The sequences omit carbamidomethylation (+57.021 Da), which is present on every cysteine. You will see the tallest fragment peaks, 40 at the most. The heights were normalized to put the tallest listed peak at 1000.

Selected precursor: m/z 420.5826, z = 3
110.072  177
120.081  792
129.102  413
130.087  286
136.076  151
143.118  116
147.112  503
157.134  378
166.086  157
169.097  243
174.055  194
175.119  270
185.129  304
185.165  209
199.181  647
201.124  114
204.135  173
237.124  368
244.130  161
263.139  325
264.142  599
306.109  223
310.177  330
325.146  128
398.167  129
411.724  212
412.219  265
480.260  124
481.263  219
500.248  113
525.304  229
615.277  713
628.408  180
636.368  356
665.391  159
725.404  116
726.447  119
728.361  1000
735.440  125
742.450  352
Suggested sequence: KDPAIVFQTLK
Probability correct: 0.99
Chemical formula: C59H98N14O16; Bond coverage: 5 of 10; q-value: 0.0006; Observed mass: 1258.726 Da
Ion assignments: immonium F (120.081), y1-H2O+ (129.102), y1-NH3+ (130.087), y1+ (147.112), b2+ (244.130), y5-NH3++ (310.177), b4+ (412.219), b5+ (525.304), y5+ (636.368), y6+ (735.440)

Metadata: Proteolysis was carried out with trypsin. Fragmented using HCD.